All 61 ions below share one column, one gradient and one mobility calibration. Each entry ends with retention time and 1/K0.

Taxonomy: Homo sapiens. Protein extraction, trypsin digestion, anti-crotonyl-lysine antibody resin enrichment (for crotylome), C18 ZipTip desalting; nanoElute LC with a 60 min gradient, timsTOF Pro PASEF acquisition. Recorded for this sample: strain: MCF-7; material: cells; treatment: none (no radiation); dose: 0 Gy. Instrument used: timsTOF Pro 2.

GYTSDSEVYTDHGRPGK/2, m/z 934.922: 6.9 min, 1/K0 1.139
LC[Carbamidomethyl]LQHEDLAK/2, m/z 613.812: 12.4 min, 1/K0 0.962
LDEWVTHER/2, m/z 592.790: 13.2 min, 1/K0 0.924
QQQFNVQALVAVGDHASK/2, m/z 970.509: 45.0 min, 1/K0 1.177
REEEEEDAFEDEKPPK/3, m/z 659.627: 10.1 min, 1/K0 0.934
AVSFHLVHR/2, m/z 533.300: 10.3 min, 1/K0 0.878
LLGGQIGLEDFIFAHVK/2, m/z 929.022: 78.1 min, 1/K0 1.268
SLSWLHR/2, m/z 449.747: 17.8 min, 1/K0 0.793
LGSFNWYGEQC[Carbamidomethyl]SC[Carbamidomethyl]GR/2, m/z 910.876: 39.5 min, 1/K0 1.093
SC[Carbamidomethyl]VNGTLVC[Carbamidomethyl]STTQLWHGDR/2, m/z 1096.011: 40.2 min, 1/K0 1.268
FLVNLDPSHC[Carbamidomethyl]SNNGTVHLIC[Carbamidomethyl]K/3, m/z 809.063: 44.5 min, 1/K0 1.055
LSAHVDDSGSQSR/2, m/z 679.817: 4.4 min, 1/K0 0.951
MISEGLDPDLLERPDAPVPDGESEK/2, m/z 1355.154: 54.6 min, 1/K0 1.341
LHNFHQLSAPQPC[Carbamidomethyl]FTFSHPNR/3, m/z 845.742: 30.7 min, 1/K0 1.007
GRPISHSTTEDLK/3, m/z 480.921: 0.8 min, 1/K0 0.837
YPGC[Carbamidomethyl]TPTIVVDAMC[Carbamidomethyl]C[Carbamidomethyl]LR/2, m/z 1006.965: 65.6 min, 1/K0 1.188
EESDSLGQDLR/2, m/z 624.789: 15.7 min, 1/K0 0.929
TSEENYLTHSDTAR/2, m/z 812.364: 8.5 min, 1/K0 1.046
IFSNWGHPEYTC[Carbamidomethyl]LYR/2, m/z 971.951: 44.1 min, 1/K0 1.185
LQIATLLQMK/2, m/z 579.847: 60.9 min, 1/K0 0.934
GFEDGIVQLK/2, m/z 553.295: 40.7 min, 1/K0 0.910
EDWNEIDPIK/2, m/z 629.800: 44.3 min, 1/K0 0.905
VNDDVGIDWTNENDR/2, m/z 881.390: 35.0 min, 1/K0 1.083
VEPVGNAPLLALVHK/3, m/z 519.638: 51.5 min, 1/K0 0.846
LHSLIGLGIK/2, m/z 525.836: 32.9 min, 1/K0 0.902
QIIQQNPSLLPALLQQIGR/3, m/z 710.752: 80.2 min, 1/K0 1.002
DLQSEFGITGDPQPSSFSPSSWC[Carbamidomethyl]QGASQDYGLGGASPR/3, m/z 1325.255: 76.3 min, 1/K0 1.121
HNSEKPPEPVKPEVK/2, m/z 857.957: 5.7 min, 1/K0 1.077
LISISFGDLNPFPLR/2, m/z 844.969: 83.0 min, 1/K0 1.106
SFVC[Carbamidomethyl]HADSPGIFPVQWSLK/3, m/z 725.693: 64.8 min, 1/K0 0.917
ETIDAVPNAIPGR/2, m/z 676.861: 33.3 min, 1/K0 0.973
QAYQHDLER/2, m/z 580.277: 4.9 min, 1/K0 0.902
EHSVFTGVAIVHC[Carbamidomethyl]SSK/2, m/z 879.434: 21.8 min, 1/K0 1.188
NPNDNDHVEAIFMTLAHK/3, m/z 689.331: 49.3 min, 1/K0 0.952
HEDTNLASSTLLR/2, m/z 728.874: 22.7 min, 1/K0 1.026
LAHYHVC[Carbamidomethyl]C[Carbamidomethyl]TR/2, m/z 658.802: 1.7 min, 1/K0 0.954
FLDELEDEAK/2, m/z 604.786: 37.4 min, 1/K0 0.932
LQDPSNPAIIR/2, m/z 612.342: 22.3 min, 1/K0 0.900
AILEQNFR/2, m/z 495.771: 21.1 min, 1/K0 0.847
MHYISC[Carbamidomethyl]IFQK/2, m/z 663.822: 29.9 min, 1/K0 0.992
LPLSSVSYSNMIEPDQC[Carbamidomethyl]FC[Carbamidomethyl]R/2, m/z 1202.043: 60.8 min, 1/K0 1.275
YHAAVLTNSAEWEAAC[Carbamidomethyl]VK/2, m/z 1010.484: 34.6 min, 1/K0 1.210
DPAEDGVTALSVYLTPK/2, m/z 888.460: 71.0 min, 1/K0 1.239
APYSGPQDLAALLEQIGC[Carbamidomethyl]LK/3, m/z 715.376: 85.9 min, 1/K0 0.992
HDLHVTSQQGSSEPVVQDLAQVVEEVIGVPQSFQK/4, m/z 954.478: 88.4 min, 1/K0 0.955
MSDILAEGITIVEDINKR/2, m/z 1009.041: 81.1 min, 1/K0 1.305
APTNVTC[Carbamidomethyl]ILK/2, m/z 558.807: 26.6 min, 1/K0 0.898
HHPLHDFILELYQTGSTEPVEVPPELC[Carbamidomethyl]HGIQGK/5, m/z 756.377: 69.0 min, 1/K0 0.965
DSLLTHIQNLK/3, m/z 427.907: 41.2 min, 1/K0 0.779
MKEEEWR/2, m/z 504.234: 5.5 min, 1/K0 0.843
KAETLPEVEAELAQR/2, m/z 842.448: 35.8 min, 1/K0 1.094
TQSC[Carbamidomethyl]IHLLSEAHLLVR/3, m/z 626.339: 42.9 min, 1/K0 0.912
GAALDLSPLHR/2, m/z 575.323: 27.1 min, 1/K0 0.921
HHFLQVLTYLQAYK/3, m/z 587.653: 56.1 min, 1/K0 0.883
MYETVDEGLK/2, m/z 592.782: 20.4 min, 1/K0 0.916
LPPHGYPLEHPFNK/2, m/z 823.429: 21.7 min, 1/K0 1.074
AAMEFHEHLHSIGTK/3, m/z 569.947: 12.1 min, 1/K0 0.827
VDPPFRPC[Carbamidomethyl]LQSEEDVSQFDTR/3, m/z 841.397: 46.9 min, 1/K0 0.986
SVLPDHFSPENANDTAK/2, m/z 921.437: 25.4 min, 1/K0 1.120
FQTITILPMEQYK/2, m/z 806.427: 62.2 min, 1/K0 1.068
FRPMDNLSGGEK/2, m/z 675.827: 14.2 min, 1/K0 0.958